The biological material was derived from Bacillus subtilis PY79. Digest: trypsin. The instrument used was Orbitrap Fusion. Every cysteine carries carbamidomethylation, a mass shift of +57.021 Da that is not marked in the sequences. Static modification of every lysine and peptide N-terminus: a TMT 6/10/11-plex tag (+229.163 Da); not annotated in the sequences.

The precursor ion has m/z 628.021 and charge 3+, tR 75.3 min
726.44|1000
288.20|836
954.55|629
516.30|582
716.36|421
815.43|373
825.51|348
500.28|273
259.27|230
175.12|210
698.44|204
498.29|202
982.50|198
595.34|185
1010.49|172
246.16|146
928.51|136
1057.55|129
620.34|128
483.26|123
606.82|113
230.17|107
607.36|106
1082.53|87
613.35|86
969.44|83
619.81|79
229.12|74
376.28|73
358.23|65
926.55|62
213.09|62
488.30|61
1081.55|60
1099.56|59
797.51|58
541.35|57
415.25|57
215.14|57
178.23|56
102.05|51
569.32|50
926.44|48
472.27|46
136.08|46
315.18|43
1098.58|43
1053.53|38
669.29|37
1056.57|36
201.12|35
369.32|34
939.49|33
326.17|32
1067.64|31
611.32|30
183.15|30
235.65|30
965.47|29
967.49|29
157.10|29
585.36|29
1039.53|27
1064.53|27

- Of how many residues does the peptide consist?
  Residues: 15.

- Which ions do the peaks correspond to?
  y1 175.12
y2 288.20
y4 500.28
y6 716.36
y7 815.43
y8 928.51
y9 1057.55
b1 358.23
b2 415.25
b3 516.30
b4 613.35
b5 726.44
b6 825.51
b7 954.55
b8 1067.64
y4-NH3 483.26
y5-H2O 611.32
b3-H2O 498.29
b4-H2O 595.34
a3 488.30
a4 585.36
a5 698.44
a6 797.51
a7 926.55
int VE-CO 201.12
int PD 213.09
int VE 229.12
int PDI 326.17
imm(E) 102.05
whole tag 230.17

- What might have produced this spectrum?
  {"QGTPLVEIVSEPDIR": "very strong, 99%"}

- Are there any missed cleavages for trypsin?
  No.